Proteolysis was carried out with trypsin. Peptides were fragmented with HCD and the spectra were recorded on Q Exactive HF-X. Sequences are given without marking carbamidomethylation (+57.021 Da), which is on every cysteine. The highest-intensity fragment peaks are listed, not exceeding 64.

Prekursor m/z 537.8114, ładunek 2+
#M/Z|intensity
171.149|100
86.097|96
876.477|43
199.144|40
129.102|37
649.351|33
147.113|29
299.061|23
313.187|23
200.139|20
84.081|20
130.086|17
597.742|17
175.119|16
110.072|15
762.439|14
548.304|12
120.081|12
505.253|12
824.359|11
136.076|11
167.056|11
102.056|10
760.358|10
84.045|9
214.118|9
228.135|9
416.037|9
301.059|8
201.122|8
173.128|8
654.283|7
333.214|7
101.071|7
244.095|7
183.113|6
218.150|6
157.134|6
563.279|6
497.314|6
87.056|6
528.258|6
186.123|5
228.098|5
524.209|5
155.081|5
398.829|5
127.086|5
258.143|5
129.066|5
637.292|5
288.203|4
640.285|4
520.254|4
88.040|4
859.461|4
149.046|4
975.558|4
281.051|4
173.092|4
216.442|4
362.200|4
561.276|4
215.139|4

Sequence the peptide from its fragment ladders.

The precursor at m/z 537.8114, charge 2+, has a neutral mass of 1073.608 Da.

y series | from C-terminus | start H2O + H+ (19.018):
y1 147.113: +128.095 = K
y3 333.214: +186.101 = a gap that may be S + V (this step gives no order)
y5 548.304: +215.090 = a gap that may be N + T, or Q + S (this step gives no order)
y6 649.351: +101.047 = T
y7 762.439: +113.088 = L/I
y8 876.477: +114.038 = N
The gap from the last y ion to the whole peptide (MH+) is 198.14, which corresponds to tentatively V + V

b series, read from the N-terminus, beginning at a proton (1.007):
b2 199.144: +198.137 = tentatively V + V
b3 313.187: +114.043 = N

What the steps support is (198.137 Da)NLT(215.090 Da)(186.101 Da)K; they leave the rest open. I and L are not distinguished.

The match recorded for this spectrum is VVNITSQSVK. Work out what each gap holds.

198.137 Da is VV, whose residues add up to 198.137.
215.090 Da is SQ, whose residues add up to 215.091.
186.101 Da is SV, whose residues add up to 186.100.
The whole peptide comes to 1073.608 Da, against 1073.608 measured.

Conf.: confident
Peak annotations:
84.045 → Q-NH3 immonium
84.081 → K-NH3 immonium
86.097 → L/I immonium
87.056 → N immonium
101.071 → Q immonium
129.102 → y1-H2O
130.086 → y1-NH3
147.113 → y1
171.149 → a2
186.123 → internal-VN-CO
199.144 → b2
200.139 → internal-NI-CO
214.118 → internal-VN
215.139 → internal-IT
228.135 → internal-NI
313.187 → b3
333.214 → y3
548.304 → y5
649.351 → y6
762.439 → y7
876.477 → y8